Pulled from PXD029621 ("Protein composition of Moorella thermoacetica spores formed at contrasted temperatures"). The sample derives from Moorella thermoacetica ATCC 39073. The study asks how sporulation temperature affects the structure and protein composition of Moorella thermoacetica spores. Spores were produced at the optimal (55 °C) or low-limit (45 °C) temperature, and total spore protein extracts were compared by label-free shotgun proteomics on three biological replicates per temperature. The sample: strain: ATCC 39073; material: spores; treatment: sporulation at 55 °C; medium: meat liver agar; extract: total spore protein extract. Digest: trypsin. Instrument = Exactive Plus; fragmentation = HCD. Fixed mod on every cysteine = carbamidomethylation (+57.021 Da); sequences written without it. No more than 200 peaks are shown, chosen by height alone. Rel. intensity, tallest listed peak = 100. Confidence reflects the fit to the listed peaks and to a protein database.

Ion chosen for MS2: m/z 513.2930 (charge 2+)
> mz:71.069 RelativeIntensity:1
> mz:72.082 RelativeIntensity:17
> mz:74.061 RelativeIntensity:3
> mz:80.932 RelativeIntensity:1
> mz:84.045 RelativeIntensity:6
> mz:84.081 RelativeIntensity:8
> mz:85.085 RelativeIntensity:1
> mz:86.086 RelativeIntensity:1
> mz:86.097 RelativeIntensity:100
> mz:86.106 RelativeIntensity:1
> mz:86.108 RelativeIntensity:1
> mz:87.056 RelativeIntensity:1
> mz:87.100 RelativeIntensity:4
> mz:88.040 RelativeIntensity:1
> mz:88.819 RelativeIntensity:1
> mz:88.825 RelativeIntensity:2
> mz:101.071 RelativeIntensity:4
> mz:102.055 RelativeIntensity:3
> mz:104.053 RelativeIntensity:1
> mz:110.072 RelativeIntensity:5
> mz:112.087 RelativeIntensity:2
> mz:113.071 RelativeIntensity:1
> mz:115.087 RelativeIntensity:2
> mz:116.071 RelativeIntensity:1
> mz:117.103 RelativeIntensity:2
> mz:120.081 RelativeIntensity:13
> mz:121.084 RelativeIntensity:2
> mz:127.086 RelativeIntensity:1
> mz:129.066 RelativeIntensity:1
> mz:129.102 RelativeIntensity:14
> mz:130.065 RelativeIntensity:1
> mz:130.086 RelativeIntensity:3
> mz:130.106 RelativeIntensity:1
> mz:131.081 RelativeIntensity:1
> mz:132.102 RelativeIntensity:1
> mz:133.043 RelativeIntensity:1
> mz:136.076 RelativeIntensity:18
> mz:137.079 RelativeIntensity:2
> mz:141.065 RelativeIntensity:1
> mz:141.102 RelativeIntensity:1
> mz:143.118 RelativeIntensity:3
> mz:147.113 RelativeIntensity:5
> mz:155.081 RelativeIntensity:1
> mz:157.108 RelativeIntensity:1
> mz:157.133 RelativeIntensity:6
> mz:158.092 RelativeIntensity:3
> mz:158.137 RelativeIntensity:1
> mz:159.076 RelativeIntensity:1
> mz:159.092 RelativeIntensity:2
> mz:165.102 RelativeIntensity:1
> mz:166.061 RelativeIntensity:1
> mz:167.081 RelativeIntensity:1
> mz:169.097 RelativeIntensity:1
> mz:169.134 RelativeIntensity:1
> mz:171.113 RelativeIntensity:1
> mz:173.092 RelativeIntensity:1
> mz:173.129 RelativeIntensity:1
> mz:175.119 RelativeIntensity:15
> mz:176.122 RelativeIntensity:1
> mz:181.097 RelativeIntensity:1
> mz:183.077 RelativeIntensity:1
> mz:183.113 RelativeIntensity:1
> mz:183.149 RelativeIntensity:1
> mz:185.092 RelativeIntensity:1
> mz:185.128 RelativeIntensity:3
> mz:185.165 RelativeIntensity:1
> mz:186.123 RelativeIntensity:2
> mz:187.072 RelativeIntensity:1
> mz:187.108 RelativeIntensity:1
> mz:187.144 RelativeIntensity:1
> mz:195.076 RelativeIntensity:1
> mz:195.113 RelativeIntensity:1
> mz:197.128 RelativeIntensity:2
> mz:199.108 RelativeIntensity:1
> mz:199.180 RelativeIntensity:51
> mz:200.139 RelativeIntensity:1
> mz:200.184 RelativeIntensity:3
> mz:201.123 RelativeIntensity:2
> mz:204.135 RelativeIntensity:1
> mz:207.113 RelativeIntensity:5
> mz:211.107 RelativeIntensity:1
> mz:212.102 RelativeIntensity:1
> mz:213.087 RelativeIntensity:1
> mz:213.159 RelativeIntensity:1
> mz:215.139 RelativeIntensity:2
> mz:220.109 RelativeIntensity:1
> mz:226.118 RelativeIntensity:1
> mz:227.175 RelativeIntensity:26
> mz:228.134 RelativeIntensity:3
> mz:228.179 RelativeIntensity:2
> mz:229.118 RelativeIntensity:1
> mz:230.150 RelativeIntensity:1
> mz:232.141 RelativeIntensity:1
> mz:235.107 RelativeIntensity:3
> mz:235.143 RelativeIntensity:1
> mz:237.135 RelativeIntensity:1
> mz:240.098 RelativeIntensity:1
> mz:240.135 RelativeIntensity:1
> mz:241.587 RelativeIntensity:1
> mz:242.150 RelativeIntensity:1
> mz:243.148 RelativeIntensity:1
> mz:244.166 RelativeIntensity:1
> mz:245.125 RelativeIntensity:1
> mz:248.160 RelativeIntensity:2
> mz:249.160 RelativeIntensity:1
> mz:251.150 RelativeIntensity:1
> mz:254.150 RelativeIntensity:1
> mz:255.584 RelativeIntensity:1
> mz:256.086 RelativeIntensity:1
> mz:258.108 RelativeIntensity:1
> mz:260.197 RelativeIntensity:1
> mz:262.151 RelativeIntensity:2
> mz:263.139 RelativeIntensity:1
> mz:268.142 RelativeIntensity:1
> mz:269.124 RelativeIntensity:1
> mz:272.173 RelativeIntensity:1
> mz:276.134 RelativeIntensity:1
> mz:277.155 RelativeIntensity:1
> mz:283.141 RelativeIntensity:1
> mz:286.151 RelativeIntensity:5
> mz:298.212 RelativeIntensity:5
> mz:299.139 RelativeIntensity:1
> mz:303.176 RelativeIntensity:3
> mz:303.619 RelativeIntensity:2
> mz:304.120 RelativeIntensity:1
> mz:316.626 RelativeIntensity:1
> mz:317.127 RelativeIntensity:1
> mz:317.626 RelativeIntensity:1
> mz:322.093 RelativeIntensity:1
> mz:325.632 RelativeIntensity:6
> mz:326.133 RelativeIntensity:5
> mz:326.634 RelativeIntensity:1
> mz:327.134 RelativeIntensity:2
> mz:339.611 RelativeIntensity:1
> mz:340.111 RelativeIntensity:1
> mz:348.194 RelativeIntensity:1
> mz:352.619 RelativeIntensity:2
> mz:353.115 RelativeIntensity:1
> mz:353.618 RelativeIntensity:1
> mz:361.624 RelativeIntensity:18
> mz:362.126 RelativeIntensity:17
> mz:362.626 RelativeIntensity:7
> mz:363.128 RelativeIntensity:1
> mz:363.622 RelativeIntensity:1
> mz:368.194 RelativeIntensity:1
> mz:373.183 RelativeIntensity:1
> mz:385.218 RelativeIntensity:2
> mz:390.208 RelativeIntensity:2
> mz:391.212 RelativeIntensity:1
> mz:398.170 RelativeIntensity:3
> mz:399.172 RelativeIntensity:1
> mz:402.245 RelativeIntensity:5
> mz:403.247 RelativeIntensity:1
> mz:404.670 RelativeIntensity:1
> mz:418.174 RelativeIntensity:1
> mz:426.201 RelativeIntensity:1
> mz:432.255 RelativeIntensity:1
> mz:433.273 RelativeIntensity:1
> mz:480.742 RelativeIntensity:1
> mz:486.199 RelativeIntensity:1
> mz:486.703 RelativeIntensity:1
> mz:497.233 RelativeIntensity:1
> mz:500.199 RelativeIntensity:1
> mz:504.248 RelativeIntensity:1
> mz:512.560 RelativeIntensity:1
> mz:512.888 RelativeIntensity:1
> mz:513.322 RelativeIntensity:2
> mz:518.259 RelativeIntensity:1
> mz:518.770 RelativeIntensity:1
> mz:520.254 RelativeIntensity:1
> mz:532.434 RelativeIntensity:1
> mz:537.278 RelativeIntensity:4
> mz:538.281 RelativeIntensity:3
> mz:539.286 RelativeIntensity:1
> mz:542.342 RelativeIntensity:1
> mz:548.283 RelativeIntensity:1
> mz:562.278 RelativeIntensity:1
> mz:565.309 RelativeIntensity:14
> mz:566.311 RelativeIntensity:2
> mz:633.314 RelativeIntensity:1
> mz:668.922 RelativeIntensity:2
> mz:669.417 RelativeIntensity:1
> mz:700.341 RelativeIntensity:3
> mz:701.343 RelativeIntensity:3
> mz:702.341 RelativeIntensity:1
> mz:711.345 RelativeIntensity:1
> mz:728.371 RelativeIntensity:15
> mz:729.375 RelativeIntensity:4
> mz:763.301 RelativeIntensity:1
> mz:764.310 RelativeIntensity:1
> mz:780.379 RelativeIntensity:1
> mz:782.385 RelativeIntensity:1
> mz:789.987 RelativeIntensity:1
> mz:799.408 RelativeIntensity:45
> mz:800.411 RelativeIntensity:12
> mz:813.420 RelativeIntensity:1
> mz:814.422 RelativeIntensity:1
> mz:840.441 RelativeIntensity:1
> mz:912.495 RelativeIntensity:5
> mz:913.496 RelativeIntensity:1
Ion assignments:
Imm-L/I 86.097
a2 199.180
y6 799.408
b2 227.175
Imm-Y 136.076
Imm-V 72.082
y5 728.371
y1 175.119
y4 565.309
y6 iso1 800.411
LA-CO internal 157.133
Imm-Q-NH3 84.045
y3 402.245
AY-CO internal 207.113
y7 912.495
b3 298.212
y2-NH3 286.151
y5 iso1 729.375
Imm-Q 101.071
AY internal 235.107
LA internal 185.128
AYY internal 398.170
y2 303.176
VQ internal 228.134
a2 iso1 200.184
y1-NH3 158.092
y4 iso1 566.311
Imm-R-NH3 112.087
b2 iso1 228.179
Imm-Y iso1 137.079
y3-NH3 385.218
YY internal 327.134
y7 iso1 913.496
YY-CO internal 299.139
y6-NH3 782.385
y4-NH3 548.283
VQ-CO internal 200.139
y1 iso1 176.122
YV-CO internal 235.143
LAY internal 348.194
y1-H2O 157.108
y5-NH3 711.345
y3 iso1 403.247
LA-CO internal iso1 158.137
AYY internal iso1 399.172
YV internal 263.139
YYV internal 426.201
Top candidate: LLAYYVQR
Confidence: 99%
Modified residues: none; Intensity explained: 61%; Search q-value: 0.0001